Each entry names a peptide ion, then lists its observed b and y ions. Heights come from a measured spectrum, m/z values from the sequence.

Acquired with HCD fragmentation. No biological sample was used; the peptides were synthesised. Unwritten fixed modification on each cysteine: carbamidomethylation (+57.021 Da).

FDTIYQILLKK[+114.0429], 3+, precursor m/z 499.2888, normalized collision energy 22
251.67, 2 = y3^2+
261.16, 11 = y1
263.10, 71 = b2
308.21, 17 = y4^2+
364.15, 26 = b3
364.76, 9 = y5^2+
389.25, 24 = y2
428.78, 10 = y6^2+
477.23, 18 = b4
502.33, 78 = y3
510.32, 77 = y7^2+
566.86, 22 = y8^2+
615.42, 100 = y4
617.38, 92 = y9^2+
640.30, 17 = b5
674.90, 36 = y10^2+
728.50, 61 = y5
768.36, 41 = b6
856.56, 12 = y6
881.44, 25 = b7
994.52, 3 = b8
1019.62, 16 = y7

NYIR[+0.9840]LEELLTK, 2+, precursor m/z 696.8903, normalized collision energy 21
147.11, 14 = y1
248.16, 36 = y2
278.11, 100 = b2
361.24, 20 = y3
391.20, 96 = b3
474.33, 9 = y4
548.28, 12 = b4
558.34, 68 = y9^2+
603.37, 16 = y5
639.87, 12 = y10^2+
661.37, 11 = b5
732.41, 40 = y6
790.41, 5 = b6
845.50, 72 = y7
1002.58, 91 = y8
1032.54, 4 = b8
1115.67, 70 = y9
1145.62, 10 = b9

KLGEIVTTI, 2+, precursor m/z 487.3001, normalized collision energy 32
132.10, 83 = y1
233.15, 100 = y2
242.19, 6 = b2
334.20, 8 = y3
371.23, 9 = b7^2+
428.25, 19 = b4
541.33, 74 = b5
640.40, 67 = b6
741.45, 40 = b7
842.50, 36 = b8

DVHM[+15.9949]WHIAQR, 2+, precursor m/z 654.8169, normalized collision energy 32
175.12, 57 = y1
303.18, 12 = y2
352.16, 97 = b3
374.21, 39 = y3
479.24, 12 = y7^2+
487.30, 30 = y4
499.20, 27 = b4
547.77, 76 = y8^2+
597.30, 31 = y9^2+
624.36, 65 = y5
810.44, 100 = y6
822.34, 7 = b6
935.42, 6 = b7
957.47, 38 = y7

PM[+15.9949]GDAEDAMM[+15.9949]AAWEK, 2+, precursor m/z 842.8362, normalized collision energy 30
147.11, 38 = y1
245.10, 100 = b2
276.16, 40 = y2
302.12, 20 = b3
417.14, 45 = b4
462.23, 71 = y3
488.18, 17 = b5
533.27, 34 = y4
604.31, 32 = y5
617.22, 20 = b6
732.25, 29 = b7
751.34, 18 = y6
803.29, 11 = b8
882.38, 13 = y7
934.33, 18 = b9
953.42, 22 = y8
1068.45, 32 = y9
1197.49, 15 = y10
1223.44, 13 = b12
1268.53, 14 = y11
1440.58, 28 = y13

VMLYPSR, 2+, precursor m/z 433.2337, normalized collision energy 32
175.12, 14 = y1
231.12, 30 = b2
262.15, 1 = y2
344.20, 5 = b3
359.20, 42 = y3
522.27, 42 = y4
635.35, 100 = y5
766.39, 24 = y6

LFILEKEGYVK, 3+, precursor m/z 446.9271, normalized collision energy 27
147.11, 14 = y1
246.18, 5 = y2
261.16, 43 = b2
362.21, 5 = y6^2+
374.24, 5 = b3
409.24, 2 = y3
426.73, 7 = y7^2+
466.27, 9 = y4
483.27, 60 = y8^2+
539.81, 100 = y9^2+
595.31, 10 = y5
613.34, 58 = y10^2+
723.40, 12 = y6
852.45, 23 = y7
965.53, 20 = y8

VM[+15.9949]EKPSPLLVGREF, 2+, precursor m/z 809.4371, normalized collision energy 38
166.09, 37 = y1
247.11, 21 = b2
376.15, 8 = b3
465.77, 3 = y8^2+
508.25, 9 = y4
557.82, 1 = y10^2+
621.86, 4 = y11^2+
720.40, 6 = y6
759.90, 1 = y13^2+
833.49, 2 = y7
930.54, 17 = y8
1017.57, 9 = y9
1114.63, 100 = y10
1242.72, 5 = y11
1371.76, 6 = y12

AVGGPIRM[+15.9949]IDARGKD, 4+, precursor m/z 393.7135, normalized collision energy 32
134.04, 17 = y1
171.11, 18 = b2
262.14, 1 = y2
273.65, 100 = y5^2+
319.16, 2 = y3
331.17, 1 = y6^2+
429.90, 25 = y11^3+
448.91, 12 = y12^3+
467.91, 12 = y13^3+
475.26, 2 = y4
539.28, 9 = y9^2+
546.30, 30 = y5
595.82, 13 = y10^2+
644.35, 18 = y11^2+
661.33, 18 = y6
672.86, 4 = y12^2+
701.37, 12 = y13^2+
774.41, 3 = y7

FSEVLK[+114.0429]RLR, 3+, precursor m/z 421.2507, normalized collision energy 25
175.12, 2 = y1
235.11, 6 = b2
400.27, 3 = y5^2+
449.80, 9 = y6^2+
514.32, 51 = y7^2+
557.84, 100 = y8^2+

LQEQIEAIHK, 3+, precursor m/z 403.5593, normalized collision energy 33
147.11, 85 = y1
242.15, 75 = b2
284.17, 100 = y2
371.19, 34 = b3
397.26, 20 = y3
468.29, 39 = y4
499.25, 19 = b4
597.34, 48 = y5
710.42, 24 = y6

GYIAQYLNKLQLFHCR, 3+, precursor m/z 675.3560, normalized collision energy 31
175.12, 5 = y1
221.09, 37 = b2
236.61, 2 = y3^2+
334.18, 33 = b3
366.68, 2 = y5^2+
405.21, 11 = b4
472.21, 16 = y3
533.27, 3 = b5
551.30, 6 = y8^2+
608.32, 12 = y9^2+
619.28, 20 = y4
664.87, 22 = y10^2+
696.34, 3 = b6
732.36, 19 = y5
746.40, 50 = y11^2+
809.42, 1 = b7
810.43, 33 = y12^2+
845.95, 100 = y13^2+
860.42, 20 = y6
902.49, 28 = y14^2+
973.50, 16 = y7
1101.60, 5 = y8
1164.64, 1 = b10
1215.64, 7 = y9